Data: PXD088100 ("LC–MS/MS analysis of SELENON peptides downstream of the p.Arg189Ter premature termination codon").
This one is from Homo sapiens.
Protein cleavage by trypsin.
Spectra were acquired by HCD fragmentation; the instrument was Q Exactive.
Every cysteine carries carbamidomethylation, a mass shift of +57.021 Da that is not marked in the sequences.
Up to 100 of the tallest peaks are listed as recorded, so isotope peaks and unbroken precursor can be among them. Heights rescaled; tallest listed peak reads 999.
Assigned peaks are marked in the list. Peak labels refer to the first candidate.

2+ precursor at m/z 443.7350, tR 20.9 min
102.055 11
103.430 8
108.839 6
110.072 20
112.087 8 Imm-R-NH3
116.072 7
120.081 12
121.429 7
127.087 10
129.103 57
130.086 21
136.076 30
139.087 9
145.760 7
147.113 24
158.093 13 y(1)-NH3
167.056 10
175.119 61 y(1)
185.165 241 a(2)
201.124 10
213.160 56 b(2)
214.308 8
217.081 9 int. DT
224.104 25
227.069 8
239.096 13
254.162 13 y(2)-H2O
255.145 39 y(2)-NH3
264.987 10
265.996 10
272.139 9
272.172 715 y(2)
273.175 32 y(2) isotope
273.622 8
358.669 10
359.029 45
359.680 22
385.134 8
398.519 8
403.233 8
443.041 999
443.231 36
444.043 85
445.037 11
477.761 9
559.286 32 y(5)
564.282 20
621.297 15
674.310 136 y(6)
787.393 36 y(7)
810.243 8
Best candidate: VLDTADPR (99%)
Formula: C37H63N11O14
Calculated mass: 885.4556 Da
Precursor mass error: -0.2 ppm
Protein: Centromere protein T (CENPT, Q96BT3)
Residues: 19-26
Species: Homo sapiens
Observed mass: 885.455 Da